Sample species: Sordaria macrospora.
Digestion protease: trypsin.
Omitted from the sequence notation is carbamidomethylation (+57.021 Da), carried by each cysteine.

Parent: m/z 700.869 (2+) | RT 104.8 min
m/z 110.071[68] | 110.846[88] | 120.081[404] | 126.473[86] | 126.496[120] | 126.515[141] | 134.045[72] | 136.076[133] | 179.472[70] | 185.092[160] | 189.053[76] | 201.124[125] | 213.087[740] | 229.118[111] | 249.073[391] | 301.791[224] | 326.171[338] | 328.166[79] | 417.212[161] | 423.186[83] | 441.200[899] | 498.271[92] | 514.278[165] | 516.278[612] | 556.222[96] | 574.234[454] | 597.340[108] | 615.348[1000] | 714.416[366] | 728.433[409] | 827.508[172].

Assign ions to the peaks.
134.05 y(1) +D; 249.07 y(2) +D; 574.23 y(5) +PDL; 516.28 b(5); 615.35 b(6) +V; 714.42 b(7) +V; 827.51 b(8) +L; 556.22 y(5)-H2O; 498.27 b(5)-H2O; 597.34 b(6)-H2O; 185.09 internal PD-CO; 201.12 internal DL-CO; 213.09 internal PD; 229.12 internal DL; 326.17 internal LPD; 417.21 internal PTFA; 120.08 immonium F

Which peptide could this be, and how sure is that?
VPTFAVVLPDLDD 99%

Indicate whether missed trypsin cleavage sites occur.
No site was missed.

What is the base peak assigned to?
For m/z 615.348, the assignment is b(6): the first 6 residues (VPTFAV), charge 1+.

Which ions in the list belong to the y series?
y1, y2 and y5.